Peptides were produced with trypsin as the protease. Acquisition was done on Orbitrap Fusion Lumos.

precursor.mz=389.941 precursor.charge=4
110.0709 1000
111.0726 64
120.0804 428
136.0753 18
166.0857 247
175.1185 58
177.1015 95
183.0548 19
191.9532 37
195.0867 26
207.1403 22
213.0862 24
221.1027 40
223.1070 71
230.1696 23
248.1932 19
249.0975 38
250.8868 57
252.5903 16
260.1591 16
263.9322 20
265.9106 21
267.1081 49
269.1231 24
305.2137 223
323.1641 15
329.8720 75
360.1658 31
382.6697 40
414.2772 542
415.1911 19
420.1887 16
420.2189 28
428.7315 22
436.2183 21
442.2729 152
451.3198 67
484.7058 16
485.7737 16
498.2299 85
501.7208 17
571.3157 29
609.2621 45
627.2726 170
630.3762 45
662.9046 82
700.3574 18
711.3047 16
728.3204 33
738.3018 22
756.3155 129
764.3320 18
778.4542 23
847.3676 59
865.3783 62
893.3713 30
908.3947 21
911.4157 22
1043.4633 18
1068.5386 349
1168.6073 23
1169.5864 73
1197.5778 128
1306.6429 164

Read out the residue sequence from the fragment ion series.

The neutral mass is 1555.735 Da for the 4+ precursor at m/z 389.941.

The y ions, taken from the C-terminus, build up from water plus a proton (19.018):
y1 166.0857: +147.0679 = F
y2 223.1070: +57.0213 = G
y3 360.1658: +137.0588 = H
Whole peptide (MH+) minus the last y ion: 1196.58 = a gap, not read here

The b ions, taken from the N-terminus, build up from a proton (1.007):
b1 442.2729: +441.2656 = H with the terminal +304.21
b2 571.3157: +129.0428 = E
b3 700.3574: +129.0417 = E
b 1068.5386: +368.1812 = a gap, not read here
b 1197.5778: +129.0392 = E
The gap from the last b ion to the whole peptide (MH+, less water) is 341.15, which corresponds to a gap, not read here

From these steps alone: (tmtpro)-HEE[gap 368.1812]EHGF.

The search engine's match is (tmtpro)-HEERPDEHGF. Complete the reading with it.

368.1812 = RPD (calculated 368.181)
Whole peptide: calculated 1555.734 Da, measured 1555.735.

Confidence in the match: near certain
Fragment assignments:
166.0857  y1 +F
223.1070  y2 +G
360.1658  y3 +H
442.2729  b1 +(tmtpro)-H
571.3157  b2 +E
700.3574  b3 +E
428.7315  b4 2+ +R
1068.5386  b6 +PD
1197.5778  b7 +E
420.1887  y7-H2O 2+
420.2189  b4-NH3 2+
414.2772  a1
1169.5864  a7
195.0867  internal-HG
213.0862  internal-PD
249.0975  internal-EH-H2O
267.1081  internal-EH
415.1911  internal-EER
498.2299  internal-ERPD
110.0709  immonium H
120.0804  immonium F
305.2137  whole tag
111.0726  immonium H 13C